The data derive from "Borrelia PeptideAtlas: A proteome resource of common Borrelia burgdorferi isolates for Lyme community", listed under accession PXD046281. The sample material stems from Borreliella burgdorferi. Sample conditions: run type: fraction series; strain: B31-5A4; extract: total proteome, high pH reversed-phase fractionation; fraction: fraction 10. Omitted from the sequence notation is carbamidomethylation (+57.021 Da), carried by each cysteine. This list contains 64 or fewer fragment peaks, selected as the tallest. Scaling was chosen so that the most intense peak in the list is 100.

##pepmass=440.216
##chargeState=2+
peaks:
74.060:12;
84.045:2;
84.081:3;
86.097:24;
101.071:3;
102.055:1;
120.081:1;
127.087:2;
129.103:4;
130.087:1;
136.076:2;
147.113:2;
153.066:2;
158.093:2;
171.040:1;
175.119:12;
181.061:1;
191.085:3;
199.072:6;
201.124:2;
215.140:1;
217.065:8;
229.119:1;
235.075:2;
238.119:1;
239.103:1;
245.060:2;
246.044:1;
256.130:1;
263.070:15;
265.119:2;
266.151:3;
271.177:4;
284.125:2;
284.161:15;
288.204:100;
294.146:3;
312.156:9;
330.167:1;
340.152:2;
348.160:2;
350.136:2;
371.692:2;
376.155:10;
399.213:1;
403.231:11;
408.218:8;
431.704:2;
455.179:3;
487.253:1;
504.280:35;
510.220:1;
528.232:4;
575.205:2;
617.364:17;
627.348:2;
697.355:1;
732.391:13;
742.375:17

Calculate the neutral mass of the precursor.
M = (m/z − 1.00728) × 2 = 878.417 Da.

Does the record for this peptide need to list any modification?
Yep: oxidation on M1.

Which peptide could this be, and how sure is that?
{"M[+15.9949]DITDIR": "firm"}

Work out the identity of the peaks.
74.060  Imm-T
86.097  Imm-L/I
158.093  y1-NH3
175.119  y1
199.072  b2-CH4SO
201.124  internal-DI-CO
215.140  internal-IT
229.119  internal-DI
235.075  a2
245.060  b2-H2O
263.070  b2
271.177  y2-NH3
288.204  y2
312.156  b3-CH4SO
330.167  internal-DIT
348.160  a3
376.155  b3
403.231  y3
408.218  p-CH4SO^2
431.704  p-NH3^2
487.253  y4-NH3
504.280  y4
528.232  b5-CH4SO
617.364  y5
732.391  y6

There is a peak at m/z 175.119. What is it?
Peak at m/z 175.119, assigned y1: the last residue (R), charge 1+.

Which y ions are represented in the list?
y1, y2, y3, y4, y5 and y6.

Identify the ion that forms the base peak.
The peak at m/z 288.204 comes from y2, that is, the last 2 residues (IR), charge 1+.

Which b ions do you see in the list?
b2 and b3.